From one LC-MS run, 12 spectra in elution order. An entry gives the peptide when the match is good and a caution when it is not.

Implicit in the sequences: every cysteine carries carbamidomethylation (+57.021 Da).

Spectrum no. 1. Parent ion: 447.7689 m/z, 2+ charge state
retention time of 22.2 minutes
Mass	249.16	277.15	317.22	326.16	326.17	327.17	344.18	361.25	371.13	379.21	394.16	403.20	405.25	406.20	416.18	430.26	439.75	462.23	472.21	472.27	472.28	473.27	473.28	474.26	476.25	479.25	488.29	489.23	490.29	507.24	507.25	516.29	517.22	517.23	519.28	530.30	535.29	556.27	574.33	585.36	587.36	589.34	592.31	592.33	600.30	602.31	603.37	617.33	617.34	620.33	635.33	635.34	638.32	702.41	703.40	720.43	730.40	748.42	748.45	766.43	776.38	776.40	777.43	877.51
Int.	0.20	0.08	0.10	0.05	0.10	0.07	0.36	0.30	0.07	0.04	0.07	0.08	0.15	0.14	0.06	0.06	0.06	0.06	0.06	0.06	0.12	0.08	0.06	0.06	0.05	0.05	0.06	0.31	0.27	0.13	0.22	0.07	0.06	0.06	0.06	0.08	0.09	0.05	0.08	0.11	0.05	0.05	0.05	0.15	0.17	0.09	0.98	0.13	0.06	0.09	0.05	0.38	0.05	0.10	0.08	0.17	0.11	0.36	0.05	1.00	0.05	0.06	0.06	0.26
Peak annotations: y(3) +TLK = 361.25, y(4) +E = 490.29, y(5) +L = 603.37, y(6) +Y = 766.43, b(3) +KYL = 405.25, b(5) +ET = 635.34, b(6) +L = 748.42, y(4)-H2O = 472.27, y(4)-NH3 = 473.27, y(5)-H2O = 585.36, b(4)-H2O = 516.29, b(5)-H2O = 617.33, b(6)-H2O = 730.40, a(6) = 720.43, int YL-CO = 249.16, int YL = 277.15, int LET = 344.18, int YLE = 406.20
Best match: KYLETLK [99%]
Elemental formula: C42H71N9O12
Error: +1.1 ppm
Share of listed intensity explained: 56%

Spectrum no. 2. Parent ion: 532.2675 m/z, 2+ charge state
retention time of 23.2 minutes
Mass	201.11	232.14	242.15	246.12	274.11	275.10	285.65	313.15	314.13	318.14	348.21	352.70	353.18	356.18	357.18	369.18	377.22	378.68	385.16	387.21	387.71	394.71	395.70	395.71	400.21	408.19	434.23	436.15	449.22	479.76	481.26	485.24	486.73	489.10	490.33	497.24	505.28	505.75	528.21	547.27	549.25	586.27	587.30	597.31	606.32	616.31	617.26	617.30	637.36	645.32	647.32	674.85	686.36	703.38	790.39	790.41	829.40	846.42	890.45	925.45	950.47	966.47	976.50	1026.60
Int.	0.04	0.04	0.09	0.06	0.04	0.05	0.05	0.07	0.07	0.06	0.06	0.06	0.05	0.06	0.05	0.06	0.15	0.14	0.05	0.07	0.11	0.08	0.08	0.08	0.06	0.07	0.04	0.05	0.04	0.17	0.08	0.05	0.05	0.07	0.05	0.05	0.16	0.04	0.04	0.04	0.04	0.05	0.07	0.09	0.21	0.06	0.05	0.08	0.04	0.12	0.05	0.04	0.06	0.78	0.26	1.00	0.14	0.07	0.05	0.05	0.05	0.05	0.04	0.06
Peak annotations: y(4) = 434.23, y(5) +A = 505.28, y(6) +T = 606.32, y(7) +P = 703.38, y(8) +S = 790.41, y(8) 2+ = 395.70, y(9) +W = 976.50, a(2) = 246.12
Best match: SWSPTASATR [99%]
Elemental formula: C45H70N14O16
Error: +10.4 ppm
Share of listed intensity explained: 38%

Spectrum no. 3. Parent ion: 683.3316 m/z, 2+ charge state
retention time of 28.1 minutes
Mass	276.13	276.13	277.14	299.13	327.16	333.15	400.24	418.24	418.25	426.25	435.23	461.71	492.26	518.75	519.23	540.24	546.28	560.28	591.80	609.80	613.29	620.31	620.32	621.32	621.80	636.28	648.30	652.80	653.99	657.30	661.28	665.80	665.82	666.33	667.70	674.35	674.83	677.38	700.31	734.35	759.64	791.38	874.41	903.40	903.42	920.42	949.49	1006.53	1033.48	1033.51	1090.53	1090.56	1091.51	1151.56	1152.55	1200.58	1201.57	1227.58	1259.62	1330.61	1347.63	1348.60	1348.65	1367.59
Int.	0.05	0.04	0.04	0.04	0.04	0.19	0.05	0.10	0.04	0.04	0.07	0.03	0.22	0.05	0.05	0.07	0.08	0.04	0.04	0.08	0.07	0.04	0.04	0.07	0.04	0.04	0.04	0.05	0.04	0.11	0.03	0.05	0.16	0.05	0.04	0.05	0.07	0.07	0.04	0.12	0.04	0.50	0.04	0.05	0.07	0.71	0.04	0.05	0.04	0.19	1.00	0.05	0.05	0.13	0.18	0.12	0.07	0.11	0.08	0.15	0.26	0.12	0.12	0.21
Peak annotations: y(3) +PYR = 435.23, y(4) +G = 492.26, y(5) +Q = 620.32, y(6) +N = 734.35, y(7) +G = 791.38, y(8) +E = 920.42, y(9) +I = 1033.51, y(10) +G = 1090.53, y(11) 2+ +Q = 609.80, b(2) +FQ = 276.13, b(3) +G = 333.15, b(8) = 874.41, y(8)-NH3 = 903.40, y(11)-H2O = 1200.58, y(11)-NH3 = 1201.57
Best match: FQGIEGNQGPYR [99%]
Elemental formula: C60H88N18O19
Error: +1.0 ppm
Share of listed intensity explained: 49%

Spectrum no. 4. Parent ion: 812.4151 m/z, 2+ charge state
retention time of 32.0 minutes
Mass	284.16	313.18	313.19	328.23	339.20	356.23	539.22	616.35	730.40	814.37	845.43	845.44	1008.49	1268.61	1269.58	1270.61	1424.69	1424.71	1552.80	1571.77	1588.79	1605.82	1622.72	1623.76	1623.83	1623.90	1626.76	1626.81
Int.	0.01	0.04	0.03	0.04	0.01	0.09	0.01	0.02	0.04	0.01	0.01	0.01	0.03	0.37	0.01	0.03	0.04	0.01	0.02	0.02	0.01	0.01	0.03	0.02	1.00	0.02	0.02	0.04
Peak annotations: y(6) = 730.40, y(7) +D = 845.43, y(8) +Y = 1008.49, y(10) +PY = 1268.61, y(12) +GV = 1424.69, y(13) +K = 1552.80, b(4) = 356.23, b(6) +PY = 616.35, b(4)-NH3 = 339.20, a(4) = 328.23, precursor = 1623.83, int PYYD = 539.22
Best match: AKGVPYYDGTIFHR [90%]
Elemental formula: C76H110N20O20
Error: -3.0 ppm
Share of listed intensity explained: 84%

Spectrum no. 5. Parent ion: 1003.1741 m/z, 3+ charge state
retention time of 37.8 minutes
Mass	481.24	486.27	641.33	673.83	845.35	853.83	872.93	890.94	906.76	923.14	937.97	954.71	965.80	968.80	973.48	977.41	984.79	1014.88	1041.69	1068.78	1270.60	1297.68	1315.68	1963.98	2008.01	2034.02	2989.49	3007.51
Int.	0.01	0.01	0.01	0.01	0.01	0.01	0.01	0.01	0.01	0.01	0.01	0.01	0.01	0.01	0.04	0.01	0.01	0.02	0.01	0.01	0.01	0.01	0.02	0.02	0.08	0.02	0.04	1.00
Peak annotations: y(4) = 481.24, y(9) = 973.48, y(13) = 1315.68, y(24) 2+ = 1297.68, b(12) 2+ = 641.33, b(18) = 1963.98, b(17)-H2O 2+ = 937.97, precursor = 3007.51
Best match: IENGVNTRPQATYTFSLAAGNAHIGNYK [60%]

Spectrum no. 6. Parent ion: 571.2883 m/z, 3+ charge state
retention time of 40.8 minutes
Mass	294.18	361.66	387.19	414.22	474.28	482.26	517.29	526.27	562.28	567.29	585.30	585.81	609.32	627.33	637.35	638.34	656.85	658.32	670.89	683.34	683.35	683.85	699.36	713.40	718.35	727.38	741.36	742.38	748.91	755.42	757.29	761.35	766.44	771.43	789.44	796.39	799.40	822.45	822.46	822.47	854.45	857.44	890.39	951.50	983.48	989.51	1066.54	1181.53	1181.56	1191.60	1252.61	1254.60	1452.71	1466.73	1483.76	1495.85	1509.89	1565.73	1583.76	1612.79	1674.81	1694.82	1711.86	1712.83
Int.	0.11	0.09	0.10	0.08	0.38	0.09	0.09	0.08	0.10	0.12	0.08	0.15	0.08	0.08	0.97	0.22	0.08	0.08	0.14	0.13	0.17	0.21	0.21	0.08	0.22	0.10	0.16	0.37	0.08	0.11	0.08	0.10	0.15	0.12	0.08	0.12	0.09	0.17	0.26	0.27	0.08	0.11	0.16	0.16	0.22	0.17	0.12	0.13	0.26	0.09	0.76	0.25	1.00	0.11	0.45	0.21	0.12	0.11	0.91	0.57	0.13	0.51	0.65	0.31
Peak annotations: y(2) +FK = 294.18, y(6) = 741.36, y(7) +I = 854.45, y(8) +E = 983.48, y(13) = 1483.76, y(13) 2+ = 742.38, y(14) +E = 1612.79, b(14) = 1565.73, y(13)-NH3 = 1466.73, precursor = 1711.86
Best match: VESLDGKEINFADFK [99%]
Elemental formula: C77H118N18O26
Error: -2.0 ppm
Share of listed intensity explained: 20%

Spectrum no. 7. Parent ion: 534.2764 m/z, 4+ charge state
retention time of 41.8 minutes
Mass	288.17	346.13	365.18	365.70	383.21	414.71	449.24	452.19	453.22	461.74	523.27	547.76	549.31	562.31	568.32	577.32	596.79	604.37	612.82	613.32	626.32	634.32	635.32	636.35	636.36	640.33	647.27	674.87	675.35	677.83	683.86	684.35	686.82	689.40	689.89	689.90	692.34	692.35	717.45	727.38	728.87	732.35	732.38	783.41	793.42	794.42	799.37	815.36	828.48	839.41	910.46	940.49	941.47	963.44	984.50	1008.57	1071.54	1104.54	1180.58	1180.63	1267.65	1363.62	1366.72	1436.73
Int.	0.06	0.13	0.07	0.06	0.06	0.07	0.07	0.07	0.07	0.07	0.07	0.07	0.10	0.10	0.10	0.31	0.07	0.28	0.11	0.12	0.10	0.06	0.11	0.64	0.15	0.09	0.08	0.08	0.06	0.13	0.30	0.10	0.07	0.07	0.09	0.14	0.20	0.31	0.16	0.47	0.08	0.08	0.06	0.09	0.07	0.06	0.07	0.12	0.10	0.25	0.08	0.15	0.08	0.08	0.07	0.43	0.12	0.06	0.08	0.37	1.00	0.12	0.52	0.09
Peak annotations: y(5) = 577.32, y(6) +D = 692.35, y(7) +F = 839.41, y(8) +A = 910.46, b(7) = 793.42, b(8) +F = 940.49, b(11) 2+ +LGN = 612.82, b(17) 3+ = 634.32, y(13)-H2O = 1436.73, b(8)-H2O 2+ = 461.74, b(11) 2+ iso1 = 613.32
Best match: HKPESTLFLGNAFDTEISK [90%]
Elemental formula: C96H148N24O31
Error: +1.1 ppm
Share of listed intensity explained: 17%

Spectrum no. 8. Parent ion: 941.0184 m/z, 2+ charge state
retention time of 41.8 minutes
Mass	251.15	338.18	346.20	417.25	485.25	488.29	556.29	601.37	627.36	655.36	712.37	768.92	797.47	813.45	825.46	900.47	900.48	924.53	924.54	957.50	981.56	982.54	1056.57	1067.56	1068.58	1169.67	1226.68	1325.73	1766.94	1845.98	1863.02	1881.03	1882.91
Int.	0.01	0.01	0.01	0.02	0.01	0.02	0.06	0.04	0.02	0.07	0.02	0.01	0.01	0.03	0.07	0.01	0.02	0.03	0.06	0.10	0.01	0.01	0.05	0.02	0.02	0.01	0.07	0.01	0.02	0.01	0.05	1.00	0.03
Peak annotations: y(4) = 417.25, y(5) +A = 488.29, y(6) +L = 601.37, y(8) +PD = 813.45, y(9) +S = 900.48, y(10) +G = 957.50, y(11) +V = 1056.57, y(12) +L = 1169.67, y(13) +G = 1226.68, y(14) +V = 1325.73, b(2) +LH = 251.15, b(4) +SF = 485.25, b(5) +A = 556.29, b(6) +V = 655.36, b(7) +G = 712.37, b(8) +L = 825.46, b(9) +V = 924.53, b(10) +G = 981.56, b(11) +S = 1068.58, a(6) = 627.36, a(8) = 797.47, precursor = 1881.03
Best match: LHSFAVGLVGSPDLAAAQK [99%]
Elemental formula: C85H137N23O25
Error: +3.5 ppm
Share of listed intensity explained: 87%

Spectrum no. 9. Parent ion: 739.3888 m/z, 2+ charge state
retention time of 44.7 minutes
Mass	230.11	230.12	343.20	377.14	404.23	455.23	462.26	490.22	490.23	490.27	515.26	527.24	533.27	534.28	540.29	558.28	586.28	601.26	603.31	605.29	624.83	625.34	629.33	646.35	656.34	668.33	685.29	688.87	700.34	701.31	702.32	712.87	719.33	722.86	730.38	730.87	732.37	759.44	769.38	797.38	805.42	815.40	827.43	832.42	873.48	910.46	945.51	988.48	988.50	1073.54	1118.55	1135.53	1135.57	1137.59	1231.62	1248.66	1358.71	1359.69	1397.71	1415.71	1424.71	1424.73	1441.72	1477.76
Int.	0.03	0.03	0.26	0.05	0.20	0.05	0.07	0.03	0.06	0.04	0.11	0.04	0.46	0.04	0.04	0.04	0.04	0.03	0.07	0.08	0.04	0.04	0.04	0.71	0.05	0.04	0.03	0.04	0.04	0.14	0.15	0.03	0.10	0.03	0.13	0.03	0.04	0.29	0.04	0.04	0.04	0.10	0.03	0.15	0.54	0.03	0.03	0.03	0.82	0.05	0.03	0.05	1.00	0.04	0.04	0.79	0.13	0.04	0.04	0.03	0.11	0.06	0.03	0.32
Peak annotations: y(3) +TQR = 404.23, y(4) +E = 533.27, y(5) +I = 646.35, y(6) +L = 759.44, y(7) +N = 873.48, y(8) +D = 988.50, y(9) +F = 1135.57, y(10) +L = 1248.66, y(10) 2+ = 624.83, y(11) 2+ +Q = 688.87, b(3) +TQL = 343.20, b(4) +F = 490.27, b(5) +D = 605.29, b(6) +N = 719.33, b(7) +L = 832.42, b(8) +I = 945.51, y(4)-H2O = 515.26, y(5)-NH3 = 629.33, y(9)-NH3 = 1118.55, y(10)-NH3 = 1231.62, y(11)-H2O = 1358.71, y(11)-NH3 = 1359.69, b(6)-NH3 = 702.32, b(7)-NH3 = 815.40, precursor-H2O 2+ = 730.38, precursor-NH3 2+ = 730.87, precursor = 1477.76, int FDN = 377.14, int LFDN = 490.23
Best match: TQLFDNLIETQR [99%]
Elemental formula: C64H104N18O22
Error: +3.9 ppm
Share of listed intensity explained: 81%

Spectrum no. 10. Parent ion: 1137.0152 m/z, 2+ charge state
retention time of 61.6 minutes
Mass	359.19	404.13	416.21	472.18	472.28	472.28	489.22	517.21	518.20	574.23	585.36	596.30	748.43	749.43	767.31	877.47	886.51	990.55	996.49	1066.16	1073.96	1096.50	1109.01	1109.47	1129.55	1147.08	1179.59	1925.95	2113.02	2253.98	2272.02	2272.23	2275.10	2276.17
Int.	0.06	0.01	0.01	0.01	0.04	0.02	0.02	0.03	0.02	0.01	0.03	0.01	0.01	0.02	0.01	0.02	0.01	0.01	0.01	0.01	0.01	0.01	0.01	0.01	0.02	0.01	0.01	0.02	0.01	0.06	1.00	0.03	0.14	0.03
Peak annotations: y(3) +PDK = 359.19, y(4) +L = 472.28, y(5) +L = 585.36, y(6) +Y = 748.43, y(7) +E = 877.47, y(8) +L = 990.55, y(19) = 2113.02
Best match: CANGTGGYCDNLLEYLLPDK [90%]
Elemental formula: C97H149N25O34S2
Error: +0.8 ppm
Share of listed intensity explained: 11%

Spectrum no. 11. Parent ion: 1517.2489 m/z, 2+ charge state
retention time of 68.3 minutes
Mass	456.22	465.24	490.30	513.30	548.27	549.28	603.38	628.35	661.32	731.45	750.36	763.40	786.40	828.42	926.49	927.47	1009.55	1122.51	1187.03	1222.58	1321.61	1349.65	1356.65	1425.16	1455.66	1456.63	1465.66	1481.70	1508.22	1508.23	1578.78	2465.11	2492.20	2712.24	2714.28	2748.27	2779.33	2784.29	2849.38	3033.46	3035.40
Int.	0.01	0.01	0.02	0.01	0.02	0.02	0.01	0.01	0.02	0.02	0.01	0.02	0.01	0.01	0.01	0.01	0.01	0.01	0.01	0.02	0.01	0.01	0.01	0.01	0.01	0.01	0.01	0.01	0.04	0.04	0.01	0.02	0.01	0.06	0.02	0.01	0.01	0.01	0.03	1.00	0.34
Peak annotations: y(4) = 490.30, y(5) +L = 603.38, y(6) +Q = 731.45, y(27) = 2849.38, y(27) 2+ = 1425.16, y(28) 2+ +I = 1481.70, b(9) = 786.40, b(13) = 1222.58, b(14) +V = 1321.61, y(11)-NH3 = 1349.65, precursor-H2O 2+ = 1508.23, precursor = 3033.46
Best match: AIADGLSTGDYGTVAFAGEVEDYQLTITR [90%]
Elemental formula: C133H205N33O48
Error: +7.2 ppm
Share of listed intensity explained: 60%

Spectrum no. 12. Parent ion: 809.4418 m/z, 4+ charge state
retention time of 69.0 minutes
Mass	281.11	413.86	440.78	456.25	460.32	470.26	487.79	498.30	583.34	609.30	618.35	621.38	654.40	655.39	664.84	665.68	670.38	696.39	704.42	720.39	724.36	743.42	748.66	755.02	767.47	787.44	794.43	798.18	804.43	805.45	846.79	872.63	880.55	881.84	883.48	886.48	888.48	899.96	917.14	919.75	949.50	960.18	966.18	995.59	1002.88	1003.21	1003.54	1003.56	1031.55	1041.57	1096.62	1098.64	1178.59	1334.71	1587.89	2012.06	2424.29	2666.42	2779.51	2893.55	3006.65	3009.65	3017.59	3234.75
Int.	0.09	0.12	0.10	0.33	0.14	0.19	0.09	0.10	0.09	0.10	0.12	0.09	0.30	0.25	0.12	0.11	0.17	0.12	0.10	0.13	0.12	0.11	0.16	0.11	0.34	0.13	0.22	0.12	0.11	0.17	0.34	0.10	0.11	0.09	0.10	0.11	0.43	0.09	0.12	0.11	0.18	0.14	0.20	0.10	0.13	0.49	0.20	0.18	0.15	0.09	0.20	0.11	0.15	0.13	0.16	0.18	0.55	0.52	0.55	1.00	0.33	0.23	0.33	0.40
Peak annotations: y(4) = 460.32, y(6) +GH = 654.40, y(7) +L = 767.47, y(8) +L = 880.55, y(8) 2+ = 440.78, y(9) +D = 995.59, y(9) 2+ = 498.30, y(10) +T = 1096.62, y(13) 2+ +FEI = 743.42, y(18) 2+ = 1031.55, y(21) +PHK = 2424.29, y(23) +EL = 2666.42, y(24) +I = 2779.51, y(25) +N = 2893.55, y(26) +L = 3006.65, y(26) 3+ = 1002.88, b(4) = 456.25, b(7)-NH3 = 794.43, precursor = 3234.75, int LNIE = 470.26
Best match: DLLNIELPHKVNDFTFEITDLLGHSLIK [90%]
Elemental formula: C149H236N36O44
Error: +1.4 ppm
Share of listed intensity explained: 46%

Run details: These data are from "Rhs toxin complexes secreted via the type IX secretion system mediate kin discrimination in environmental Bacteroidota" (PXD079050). Taxon: Chryseobacterium nematophagum. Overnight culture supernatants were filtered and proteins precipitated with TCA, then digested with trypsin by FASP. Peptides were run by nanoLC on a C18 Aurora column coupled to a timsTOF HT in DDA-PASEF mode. Sample details: material: culture supernatant (secreted proteins); genotype: wild type; time: overnight culture; extract: TCA precipitation. Proteins were cut into peptides with trypsin. Instrument = timsTOF HT.